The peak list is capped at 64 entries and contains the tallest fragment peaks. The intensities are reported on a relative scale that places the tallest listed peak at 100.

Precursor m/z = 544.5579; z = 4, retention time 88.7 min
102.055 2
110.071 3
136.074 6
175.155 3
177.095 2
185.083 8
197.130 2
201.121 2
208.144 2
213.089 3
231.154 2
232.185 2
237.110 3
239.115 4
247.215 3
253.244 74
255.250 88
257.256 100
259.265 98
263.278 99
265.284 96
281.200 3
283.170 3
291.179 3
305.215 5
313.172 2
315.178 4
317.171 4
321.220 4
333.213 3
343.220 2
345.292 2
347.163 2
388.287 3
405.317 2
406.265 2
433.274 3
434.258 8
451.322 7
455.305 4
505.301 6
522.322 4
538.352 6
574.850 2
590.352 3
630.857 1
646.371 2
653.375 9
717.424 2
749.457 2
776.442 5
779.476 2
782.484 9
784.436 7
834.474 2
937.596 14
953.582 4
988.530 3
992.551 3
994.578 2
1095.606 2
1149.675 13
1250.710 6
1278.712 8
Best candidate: [+304.2071]-EAK[+304.2071]PDELMDSK[+304.2071] [leaning]; alternatively [+304.2071]-EAK[+304.2071]PEDLMDSK[+304.2071] [doubtful]
Different peptides fit this precursor.
Explained peaks (best match):
ion	m/z
b3	937.596
b5	1149.675
y3	653.375
b6	1278.712
b1	434.258
y1	451.322
y2	538.352
b2	505.301
intact tag	305.215
immonium E	102.055
a1	406.265
b6-H2O 2+	630.857

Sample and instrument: Organism: Cricetulus griseus. Experimental condition: run type: fraction series; strain: CHO-K1 GS; material: cells; extract: tryptic peptides, high pH reversed-phase fraction; fraction: fraction 2. Digestion: trypsin. The mass spectrometer was timsTOF Pro.